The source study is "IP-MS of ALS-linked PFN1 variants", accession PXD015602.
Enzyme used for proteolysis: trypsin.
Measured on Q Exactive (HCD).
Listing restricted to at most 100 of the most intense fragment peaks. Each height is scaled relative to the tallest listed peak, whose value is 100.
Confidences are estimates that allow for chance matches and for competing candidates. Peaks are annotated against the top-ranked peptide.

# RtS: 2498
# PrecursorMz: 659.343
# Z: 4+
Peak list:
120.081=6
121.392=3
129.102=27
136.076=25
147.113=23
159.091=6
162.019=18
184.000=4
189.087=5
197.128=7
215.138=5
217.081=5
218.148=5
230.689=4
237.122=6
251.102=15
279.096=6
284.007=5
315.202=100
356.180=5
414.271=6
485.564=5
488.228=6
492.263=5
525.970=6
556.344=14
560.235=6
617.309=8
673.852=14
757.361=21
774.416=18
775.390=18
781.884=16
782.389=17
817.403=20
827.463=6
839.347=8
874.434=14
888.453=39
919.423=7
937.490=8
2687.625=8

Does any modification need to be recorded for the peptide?
Yes. Present: carbamidomethylation on C4 and oxidation on M20.

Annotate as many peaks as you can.
120.081 is b3-H2O++; 129.102 is y1-H2O; 147.113 is y1; 189.087 is int(TS); 197.128 is int(VP); 215.138 is int(LT); 217.081 is int(SE); 218.148 is y2; 315.202 is y3; 414.271 is y4; 488.228 is b5; 492.263 is b10-H2O++; 556.344 is y6; 617.309 is y12++; 673.852 is y13++; 757.361 is b8-H2O; 774.416 is y8; 781.884 is y15++; 782.389 is y15++ isotope; 817.403 is y16++; 888.453 is b9

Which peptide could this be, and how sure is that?
* KAGC[Carbamidomethyl]AVTSLLASELTKDDAM[Oxidation]AAVPAK | 0.99

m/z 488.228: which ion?
At m/z 488.228: b5, corresponding to the first 5 residues (KAGCA), charge 1+.

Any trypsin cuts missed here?
Yes, 2: after K1 and K16.

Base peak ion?
Assignment for m/z 315.202: y3, i.e. the last 3 residues (PAK), charge 1+.

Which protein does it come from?
Protein diaphanous homolog 1 (DIAPH1, O60610), residues 1224 to 1249.